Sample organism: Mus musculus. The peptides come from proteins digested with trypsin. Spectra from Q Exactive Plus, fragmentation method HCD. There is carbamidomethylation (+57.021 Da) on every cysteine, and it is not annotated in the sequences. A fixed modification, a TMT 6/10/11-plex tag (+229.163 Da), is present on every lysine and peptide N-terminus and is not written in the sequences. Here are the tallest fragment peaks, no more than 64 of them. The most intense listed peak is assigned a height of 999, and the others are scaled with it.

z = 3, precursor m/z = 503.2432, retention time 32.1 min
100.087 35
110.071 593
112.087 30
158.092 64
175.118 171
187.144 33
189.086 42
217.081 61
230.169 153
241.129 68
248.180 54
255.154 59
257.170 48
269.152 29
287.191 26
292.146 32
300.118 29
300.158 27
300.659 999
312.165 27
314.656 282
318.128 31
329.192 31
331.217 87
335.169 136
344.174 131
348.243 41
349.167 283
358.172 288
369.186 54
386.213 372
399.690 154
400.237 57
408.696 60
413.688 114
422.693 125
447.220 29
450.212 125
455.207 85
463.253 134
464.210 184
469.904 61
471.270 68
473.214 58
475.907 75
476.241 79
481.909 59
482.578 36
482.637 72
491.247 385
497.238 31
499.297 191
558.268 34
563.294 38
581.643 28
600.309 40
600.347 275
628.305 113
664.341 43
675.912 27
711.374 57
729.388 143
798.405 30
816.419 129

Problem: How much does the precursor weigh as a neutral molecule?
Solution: Mass (neutral) 1506.708 Da, computed as (m/z − 1.00728) × 3.

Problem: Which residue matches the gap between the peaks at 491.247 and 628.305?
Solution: Gap 137.058: histidine (H), residue mass 137.059.

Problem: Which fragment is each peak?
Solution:
mz,ion
175.118,y1 +R
450.212,y4 +GAM(+15.99)
563.294,y5 +L
664.341,y6 +T
331.217,b1 +T
491.247,b2 +C
628.305,b3 +H
314.656,b3++
358.172,b4++ +S
422.693,b5++ +E
473.214,b6++ +T
558.268,b8++ +LG
158.092,y1-NH3
329.192,y3-CH4SO
386.213,y4-CH4SO
499.297,y5-CH4SO
600.347,y6-CH4SO
729.388,y7-CH4SO
816.419,y8-CH4SO
349.167,b4-H2O++
413.688,b5-H2O++
464.210,b6-H2O++
463.253,a2
600.309,a3
481.909,precursor-CH4SO+++
497.238,precursor-H2O+++
189.086,SE-CO internal
217.081,SE internal
300.118,SET-H2O internal
318.128,SET internal
110.071,H immonium
112.087,R-NH3 immonium
230.169,cleaved tag

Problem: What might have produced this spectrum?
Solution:
* TCHSETLGAM(+15.99)R 0.99